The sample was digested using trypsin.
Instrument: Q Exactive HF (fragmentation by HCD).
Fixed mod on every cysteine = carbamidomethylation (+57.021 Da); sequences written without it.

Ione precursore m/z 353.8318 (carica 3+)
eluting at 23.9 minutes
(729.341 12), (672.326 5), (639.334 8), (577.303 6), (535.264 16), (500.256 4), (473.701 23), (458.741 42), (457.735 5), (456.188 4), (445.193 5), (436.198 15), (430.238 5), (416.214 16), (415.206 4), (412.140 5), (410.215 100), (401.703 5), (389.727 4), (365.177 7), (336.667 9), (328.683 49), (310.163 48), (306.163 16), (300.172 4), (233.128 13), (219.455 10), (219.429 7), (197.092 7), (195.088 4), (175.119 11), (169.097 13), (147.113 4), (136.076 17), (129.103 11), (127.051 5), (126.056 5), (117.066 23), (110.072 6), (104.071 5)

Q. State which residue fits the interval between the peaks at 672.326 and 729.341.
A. The observed gap, 57.015, agrees with the residue mass of glycine (G), 57.021.

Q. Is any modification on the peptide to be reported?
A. None.

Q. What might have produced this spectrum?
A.
#1 LGCGHVCTR, probability 99%

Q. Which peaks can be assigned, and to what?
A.
175.119 y1
436.198 y3
535.264 y4
672.326 y5
336.667 y5++
729.341 y6
365.177 y6++
445.193 y7++
473.701 y8++
110.072 H immonium

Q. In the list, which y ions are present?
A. y1, y3, y4, y5, y6, y7 and y8.

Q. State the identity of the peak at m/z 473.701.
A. m/z 473.701 is assigned as y8++, that is, the last 8 residues (GCGHVCTR), charge 2+.

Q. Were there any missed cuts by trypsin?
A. The peptide contains none.